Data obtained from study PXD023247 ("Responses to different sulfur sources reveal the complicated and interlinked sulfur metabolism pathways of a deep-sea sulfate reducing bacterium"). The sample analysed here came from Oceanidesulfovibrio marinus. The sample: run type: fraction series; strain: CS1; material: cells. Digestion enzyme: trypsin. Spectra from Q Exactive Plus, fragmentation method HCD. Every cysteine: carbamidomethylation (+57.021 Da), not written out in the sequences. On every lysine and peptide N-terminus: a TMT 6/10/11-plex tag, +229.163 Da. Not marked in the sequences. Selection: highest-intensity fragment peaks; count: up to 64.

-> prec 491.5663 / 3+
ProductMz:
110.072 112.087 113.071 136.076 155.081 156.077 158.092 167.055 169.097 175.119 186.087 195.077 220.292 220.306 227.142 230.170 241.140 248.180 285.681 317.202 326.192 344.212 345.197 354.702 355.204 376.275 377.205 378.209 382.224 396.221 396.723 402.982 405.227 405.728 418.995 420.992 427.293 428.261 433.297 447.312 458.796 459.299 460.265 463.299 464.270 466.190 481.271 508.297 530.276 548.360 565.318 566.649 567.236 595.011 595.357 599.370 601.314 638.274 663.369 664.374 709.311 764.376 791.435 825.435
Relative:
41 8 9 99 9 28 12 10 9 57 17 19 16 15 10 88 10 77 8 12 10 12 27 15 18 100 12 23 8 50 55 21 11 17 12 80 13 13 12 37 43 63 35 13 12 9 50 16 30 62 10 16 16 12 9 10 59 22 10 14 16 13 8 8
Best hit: GDGAAYAATMCR, confident, 98%
Formula: C57[13C]4H98N17[15N]O20S2
Precursor error: +1.4 ppm
Matched intensity: 26%
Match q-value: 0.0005
Neutral mass: 1471.677 Da
Marked peaks:
immonium R-17: 112.087
immonium Y: 136.076
y1-17: 158.092
y1: 175.119
intact tag: 230.170
y3: 466.190
b4: 530.276
y4: 567.236
b5: 601.314
y5: 638.274
y6: 709.311
b6: 764.376